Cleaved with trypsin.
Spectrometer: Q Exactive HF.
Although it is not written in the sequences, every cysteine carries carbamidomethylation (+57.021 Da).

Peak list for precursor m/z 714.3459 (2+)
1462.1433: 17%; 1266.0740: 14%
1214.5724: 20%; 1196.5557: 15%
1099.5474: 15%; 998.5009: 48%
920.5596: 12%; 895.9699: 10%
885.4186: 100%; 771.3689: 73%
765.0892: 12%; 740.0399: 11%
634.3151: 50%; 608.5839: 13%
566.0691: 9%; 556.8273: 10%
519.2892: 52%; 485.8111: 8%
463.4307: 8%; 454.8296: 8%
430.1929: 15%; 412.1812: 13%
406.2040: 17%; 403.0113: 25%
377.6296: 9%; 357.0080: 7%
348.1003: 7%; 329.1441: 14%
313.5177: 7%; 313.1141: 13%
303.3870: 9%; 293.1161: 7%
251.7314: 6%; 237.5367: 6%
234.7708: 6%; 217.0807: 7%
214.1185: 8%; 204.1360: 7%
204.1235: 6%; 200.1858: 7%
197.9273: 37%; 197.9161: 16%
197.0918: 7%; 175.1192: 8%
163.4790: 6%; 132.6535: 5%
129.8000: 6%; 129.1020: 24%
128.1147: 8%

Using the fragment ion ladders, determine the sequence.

Precursor neutral mass is 1426.677 Da (m/z 714.3459, charge state 2+).

In the y series, reading runs from the C-terminus and begins at water plus a proton (19.018):
y1 175.1192: +156.1014 = R
y 406.2040: +231.0848 = tentatively A + C(+57.02), order unknown
y 519.2892: +113.0852 = L/I
y 634.3151: +115.0259 = D
y 771.3689: +137.0538 = H
y 885.4186: +114.0497 = N
y 998.5009: +113.0823 = L/I
y 1099.5474: +101.0465 = T
y 1214.5724: +115.0250 = D
Last y ion to MH+: 213.11 = tentatively G + R, or N + V, order unknown

b ladder from the N-terminus, baseline proton = 1.007:
b2 214.1185: +213.1112 = tentatively G + R, or N + V, order unknown
b3 329.1441: +115.0256 = D
b4 430.1929: +101.0488 = T

That gives [213.1112 Da]DTLNHDL[231.0848 Da]R; these steps do not settle the rest. Read L as L or I.

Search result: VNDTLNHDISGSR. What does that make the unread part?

- VN: calculated 213.111, observed 213.1112
- SGS: calculated 231.086, observed 231.0848
Its calculated mass is 1426.680 Da, and the precursor gives 1426.677.

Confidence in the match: 99%
What each peak is: 175.1192 = y1; 406.2040 = y4; 519.2892 = y5; 634.3151 = y6; 771.3689 = y7; 885.4186 = y8; 998.5009 = y9; 1099.5474 = y10; 1214.5724 = y11; 214.1185 = b2; 329.1441 = b3; 430.1929 = b4; 1196.5557 = y11-H2O; 197.0918 = b2-NH3; 412.1812 = b4-H2O; 217.0807 = internal DT